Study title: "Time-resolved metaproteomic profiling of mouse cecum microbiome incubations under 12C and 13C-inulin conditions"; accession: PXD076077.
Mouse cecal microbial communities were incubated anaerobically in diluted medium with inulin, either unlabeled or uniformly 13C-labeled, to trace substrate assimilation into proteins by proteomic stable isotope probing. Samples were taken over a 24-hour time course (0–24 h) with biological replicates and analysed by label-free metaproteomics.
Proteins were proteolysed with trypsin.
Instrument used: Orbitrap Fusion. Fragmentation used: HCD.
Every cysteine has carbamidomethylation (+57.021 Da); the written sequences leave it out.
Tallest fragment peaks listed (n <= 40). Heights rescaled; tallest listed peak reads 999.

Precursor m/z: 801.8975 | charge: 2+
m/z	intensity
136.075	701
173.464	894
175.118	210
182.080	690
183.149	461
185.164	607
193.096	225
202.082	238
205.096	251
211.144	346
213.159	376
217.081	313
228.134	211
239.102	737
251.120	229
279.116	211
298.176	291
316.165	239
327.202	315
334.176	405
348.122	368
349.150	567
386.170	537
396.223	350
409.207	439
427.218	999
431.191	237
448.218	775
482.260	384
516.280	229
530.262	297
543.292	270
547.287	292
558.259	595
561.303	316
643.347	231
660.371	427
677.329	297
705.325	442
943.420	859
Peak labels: y(1) (182.08), y(2) (239.10), y(3) (386.17), y(8) (943.42), b(2) (213.16), b(3) (327.20), b(5) (561.30), b(6) (660.37), b(4)-H2O (396.22), b(5)-H2O (543.29), b(6)-NH3 (643.35), a(2) (185.16), PLS internal (298.18), SFV-H2O internal (316.17), SFV internal (334.18), SEM internal (348.12), NSF internal (349.15), PLSE internal (427.22), NSFV internal (448.22), PLSEM internal (558.26), PLSEMF internal (705.33), immonium Y (136.08)
Matches:
#1 VINSFVPLSEMFGY (confidence 0.99)
Precursor mass error: +0.3 ppm | Bonds covered: 7 of 13 | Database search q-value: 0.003 | Neutral mass: 1601.780 Da | Cleavage: one end was not made by the enzyme | Order not fixed by the main ion series: V1-I2, S4-F5, P7-M11